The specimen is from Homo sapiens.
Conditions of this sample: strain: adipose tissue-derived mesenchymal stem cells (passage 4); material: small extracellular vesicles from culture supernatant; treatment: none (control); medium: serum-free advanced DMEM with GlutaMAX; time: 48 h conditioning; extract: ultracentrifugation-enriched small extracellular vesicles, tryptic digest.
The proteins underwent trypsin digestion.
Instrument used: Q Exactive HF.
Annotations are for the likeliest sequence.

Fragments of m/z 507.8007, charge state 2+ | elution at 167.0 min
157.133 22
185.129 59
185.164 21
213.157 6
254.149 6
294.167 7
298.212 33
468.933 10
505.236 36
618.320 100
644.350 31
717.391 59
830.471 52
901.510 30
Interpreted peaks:
505.24,y4
618.32,y5 +I
717.39,y6 +V
830.47,y7 +L
901.51,y8 +A
185.13,b2 +IA
298.21,b3 +L
157.13,a2
185.16,internal LV-CO
213.16,internal LV
First choice: IALVITD(+57.02)GR
Probability correct: 0.70
Measured neutral mass: 1013.587 Da